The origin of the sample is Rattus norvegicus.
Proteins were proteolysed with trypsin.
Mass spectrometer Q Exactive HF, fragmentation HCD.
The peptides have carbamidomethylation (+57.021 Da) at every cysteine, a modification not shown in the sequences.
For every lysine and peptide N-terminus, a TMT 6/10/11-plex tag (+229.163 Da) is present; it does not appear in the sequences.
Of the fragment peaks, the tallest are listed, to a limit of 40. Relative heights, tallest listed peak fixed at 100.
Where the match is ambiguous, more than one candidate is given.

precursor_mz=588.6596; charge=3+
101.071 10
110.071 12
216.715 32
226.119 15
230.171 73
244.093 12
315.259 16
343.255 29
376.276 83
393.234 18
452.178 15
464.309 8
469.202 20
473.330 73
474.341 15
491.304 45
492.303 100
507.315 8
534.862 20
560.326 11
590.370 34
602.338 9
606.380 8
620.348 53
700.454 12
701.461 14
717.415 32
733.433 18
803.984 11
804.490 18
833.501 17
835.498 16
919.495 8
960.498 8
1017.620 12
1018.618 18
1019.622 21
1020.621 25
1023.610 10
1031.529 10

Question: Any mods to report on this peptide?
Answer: The answer is no.

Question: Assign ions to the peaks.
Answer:
y1	376.276
y2	491.304
y3	620.348
y4	733.433
y6	919.495
b1	393.234
b2	492.303
b4	717.415
b6	960.498
b7	1031.529
y3-H2O	602.338
a2	464.309
internal PQ	226.119
internal QD	244.093
internal PQQD	469.202
immonium Q	101.071
intact tag	230.171

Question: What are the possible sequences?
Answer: YVPQQDALEDK
ID confidence: 0.99
Not ruled out: none in contention

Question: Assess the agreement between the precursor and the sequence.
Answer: Calculation gives m/z 588.6575, hence an error of +3.5 ppm.